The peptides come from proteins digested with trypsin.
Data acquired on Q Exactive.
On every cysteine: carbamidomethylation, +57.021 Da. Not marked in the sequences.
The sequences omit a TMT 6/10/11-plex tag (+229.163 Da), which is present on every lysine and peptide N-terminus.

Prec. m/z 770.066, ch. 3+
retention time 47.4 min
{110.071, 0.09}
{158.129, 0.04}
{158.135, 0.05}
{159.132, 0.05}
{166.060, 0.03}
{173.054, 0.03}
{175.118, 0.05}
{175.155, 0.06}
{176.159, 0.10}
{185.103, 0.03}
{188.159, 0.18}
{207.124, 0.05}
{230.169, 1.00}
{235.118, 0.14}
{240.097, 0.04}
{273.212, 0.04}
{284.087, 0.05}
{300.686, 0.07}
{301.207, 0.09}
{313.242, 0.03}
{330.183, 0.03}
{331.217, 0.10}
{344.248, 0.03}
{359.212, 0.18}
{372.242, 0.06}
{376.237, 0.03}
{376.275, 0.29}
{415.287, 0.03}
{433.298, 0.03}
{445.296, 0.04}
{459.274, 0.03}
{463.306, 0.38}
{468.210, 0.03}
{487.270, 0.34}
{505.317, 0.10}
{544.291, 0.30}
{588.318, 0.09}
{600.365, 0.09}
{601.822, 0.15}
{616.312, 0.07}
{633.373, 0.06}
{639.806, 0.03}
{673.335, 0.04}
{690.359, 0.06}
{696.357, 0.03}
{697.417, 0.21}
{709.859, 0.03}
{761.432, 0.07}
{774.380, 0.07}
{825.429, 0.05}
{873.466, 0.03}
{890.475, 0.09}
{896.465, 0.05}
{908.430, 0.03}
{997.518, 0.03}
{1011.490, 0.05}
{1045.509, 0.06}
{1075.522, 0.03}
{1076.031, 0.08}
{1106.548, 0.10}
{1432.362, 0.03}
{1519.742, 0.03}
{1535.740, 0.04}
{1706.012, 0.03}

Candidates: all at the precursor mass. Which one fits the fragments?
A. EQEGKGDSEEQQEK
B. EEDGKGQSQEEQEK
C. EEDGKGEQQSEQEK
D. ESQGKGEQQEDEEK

Option A. How many b and y ions does each candidate match? 14 for A, 6 for B, 4 for C and 3 for D.

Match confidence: firm
Peaks accounted for:
376.275	y1
505.317	y2
633.373	y3
761.432	y4
890.475	y5
1106.548	y7
639.806	y9++
359.212	b1
487.270	b2
616.312	b3
673.335	b4
601.822	b7++
709.859	b9++
774.380	b10++
331.217	a1
459.274	a2
588.318	a3
230.169	tag ion